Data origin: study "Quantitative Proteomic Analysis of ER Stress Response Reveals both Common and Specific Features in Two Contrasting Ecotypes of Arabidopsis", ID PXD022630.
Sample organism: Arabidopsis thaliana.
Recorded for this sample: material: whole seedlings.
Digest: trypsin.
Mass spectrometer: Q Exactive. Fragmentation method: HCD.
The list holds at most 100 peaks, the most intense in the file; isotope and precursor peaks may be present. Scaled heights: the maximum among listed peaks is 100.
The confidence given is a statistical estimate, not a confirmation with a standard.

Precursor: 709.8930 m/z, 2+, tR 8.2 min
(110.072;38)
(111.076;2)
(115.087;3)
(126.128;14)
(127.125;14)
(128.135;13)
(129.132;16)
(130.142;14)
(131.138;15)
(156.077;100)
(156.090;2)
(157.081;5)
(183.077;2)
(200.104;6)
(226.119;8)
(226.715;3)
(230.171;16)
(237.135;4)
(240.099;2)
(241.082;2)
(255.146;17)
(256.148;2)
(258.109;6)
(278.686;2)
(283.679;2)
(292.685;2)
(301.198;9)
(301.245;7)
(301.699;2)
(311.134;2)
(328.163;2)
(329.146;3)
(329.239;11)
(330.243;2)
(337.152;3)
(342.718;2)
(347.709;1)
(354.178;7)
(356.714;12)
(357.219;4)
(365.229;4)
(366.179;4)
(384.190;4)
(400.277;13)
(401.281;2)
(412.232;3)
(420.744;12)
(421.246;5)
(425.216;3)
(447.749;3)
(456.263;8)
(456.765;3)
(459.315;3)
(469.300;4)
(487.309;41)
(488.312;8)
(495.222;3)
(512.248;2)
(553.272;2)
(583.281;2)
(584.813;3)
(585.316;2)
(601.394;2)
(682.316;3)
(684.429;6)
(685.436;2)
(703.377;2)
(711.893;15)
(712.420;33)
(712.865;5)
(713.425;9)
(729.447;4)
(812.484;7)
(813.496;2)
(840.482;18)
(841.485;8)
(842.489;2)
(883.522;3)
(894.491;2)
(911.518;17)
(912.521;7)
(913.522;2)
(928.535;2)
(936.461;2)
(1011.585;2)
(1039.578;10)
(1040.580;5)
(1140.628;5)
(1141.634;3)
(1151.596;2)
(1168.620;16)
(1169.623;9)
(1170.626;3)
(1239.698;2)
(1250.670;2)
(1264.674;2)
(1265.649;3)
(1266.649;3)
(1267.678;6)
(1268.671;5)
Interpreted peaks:
- y1 +H, 156.077
- y2 +V, 255.146
- y3 +E, 384.190
- y5 +AG, 512.248
- y6 +A, 583.281
- y2-H2O, 237.135
- y3-H2O, 366.179
- int. AAG, 200.104
- int. AGE-H2O, 240.099
- int. AGE, 258.109
- int. AAGE, 329.146
- imm. H, 110.072
- whole tag, 230.171
- tag reporter, 126.128
- tag reporter, 127.125
- tag reporter, 128.135
- tag reporter, 129.132
- tag reporter, 130.142
- tag reporter, 131.138
- imm. H iso1, 111.076
- y1 iso1, 157.081
- y2 iso1, 256.148
Hits: {"[+229.1629]-GEHVLAAAGEVH": "99%"}
Modifications: a TMT 6/10/11-plex tag on the N-terminus | Elemental formula: C59[13C]4H100N17[15N]O19 | Matched intensity: 41% | Bonds covered: 5 of 11 | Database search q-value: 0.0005